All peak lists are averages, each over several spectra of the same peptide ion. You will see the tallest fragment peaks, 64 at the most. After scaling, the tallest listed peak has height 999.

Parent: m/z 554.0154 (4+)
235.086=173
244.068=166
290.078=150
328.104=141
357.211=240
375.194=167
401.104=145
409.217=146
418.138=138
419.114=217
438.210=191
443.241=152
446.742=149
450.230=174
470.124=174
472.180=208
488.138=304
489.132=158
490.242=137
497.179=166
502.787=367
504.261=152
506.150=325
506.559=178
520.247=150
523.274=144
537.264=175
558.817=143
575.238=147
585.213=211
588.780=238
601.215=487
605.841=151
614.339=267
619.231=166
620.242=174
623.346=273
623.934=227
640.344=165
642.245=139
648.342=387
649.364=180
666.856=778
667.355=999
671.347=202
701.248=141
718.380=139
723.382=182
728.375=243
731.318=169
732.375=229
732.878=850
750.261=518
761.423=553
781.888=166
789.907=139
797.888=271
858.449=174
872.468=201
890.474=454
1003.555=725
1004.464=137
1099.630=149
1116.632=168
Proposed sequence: EC[+57.0215]ESIMMSELLELHNHIK
Estimated probability: 0.99
Mods: carbamidomethylation on C2
Calculated monoisotopic mass: 2212.0326 Da
Bonds covered: 12 of 17
Peaks accounted for:
ion	m/z
y5+	648.342
y6+ +L	761.423
y7+ +E	890.474
y8+ +L	1003.555
y9+ +L	1116.632
y9++	558.817
y10++ +E	623.346
y11++ +S	666.856
y12++ +M	732.375
y13++ +M	797.888
b2+ +EC[+57.0215]	290.078
b3+ +E	419.114
b4+ +S	506.150
b5+ +I	619.231
b6+ +M	750.261
y7-H2O+	872.468
y9-NH3+	1099.630
y10-H2O++	614.339
y12-H2O++	723.382
b3-H2O+	401.104
b4-H2O+	488.138
b5-H2O+	601.215
int. SELL	443.241
y11++ iso1	667.355

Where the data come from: This sample is of Zea mays origin. Note that fragmentation was by CID.